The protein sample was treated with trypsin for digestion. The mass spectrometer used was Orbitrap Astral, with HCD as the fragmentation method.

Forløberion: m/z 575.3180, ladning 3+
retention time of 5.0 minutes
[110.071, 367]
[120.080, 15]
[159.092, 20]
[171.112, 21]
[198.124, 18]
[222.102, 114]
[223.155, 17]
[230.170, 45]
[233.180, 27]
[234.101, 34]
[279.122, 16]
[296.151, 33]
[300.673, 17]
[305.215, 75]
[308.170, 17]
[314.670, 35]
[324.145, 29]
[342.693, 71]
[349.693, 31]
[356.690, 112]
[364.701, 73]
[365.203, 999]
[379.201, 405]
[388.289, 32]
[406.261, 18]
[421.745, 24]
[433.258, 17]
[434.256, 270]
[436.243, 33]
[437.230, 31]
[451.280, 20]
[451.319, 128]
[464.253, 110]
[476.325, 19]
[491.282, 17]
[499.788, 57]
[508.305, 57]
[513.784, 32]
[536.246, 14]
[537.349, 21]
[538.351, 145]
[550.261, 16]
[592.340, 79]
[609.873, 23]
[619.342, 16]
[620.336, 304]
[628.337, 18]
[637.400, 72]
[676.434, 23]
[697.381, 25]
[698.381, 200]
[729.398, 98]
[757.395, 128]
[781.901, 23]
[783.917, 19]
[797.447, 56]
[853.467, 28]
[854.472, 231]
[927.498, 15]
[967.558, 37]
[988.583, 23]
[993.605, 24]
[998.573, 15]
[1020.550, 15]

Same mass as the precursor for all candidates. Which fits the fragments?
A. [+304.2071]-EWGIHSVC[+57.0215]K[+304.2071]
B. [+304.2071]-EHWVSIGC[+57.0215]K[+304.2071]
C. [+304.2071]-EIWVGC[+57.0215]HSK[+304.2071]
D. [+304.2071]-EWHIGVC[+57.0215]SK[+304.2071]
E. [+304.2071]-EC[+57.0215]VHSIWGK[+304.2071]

D, peptide [+304.2071]-EWHIGVC[+57.0215]SK[+304.2071]. The b and y ion matches total 6 for A, 5 for B, 3 for C, 14 for D and 2 for E.

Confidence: confident, 99%
Interpreted peaks:
y1: 451.319
y2: 538.351
y3: 698.381
y3(2+): 349.693
y4: 797.447
y5: 854.472
y6: 967.558
b1: 434.256
b2: 620.336
b3: 757.395
b3(2+): 379.201
b5: 927.498
b5(2+): 464.253
b6(2+): 513.784
a1: 406.261
a2: 592.340
a3: 729.398
internal IG: 171.112
internal WH-28: 296.151
internal HIG: 308.170
internal WH: 324.145
internal WHI: 437.230
imm. H: 110.071
imm. W: 159.092
cleaved tag: 305.215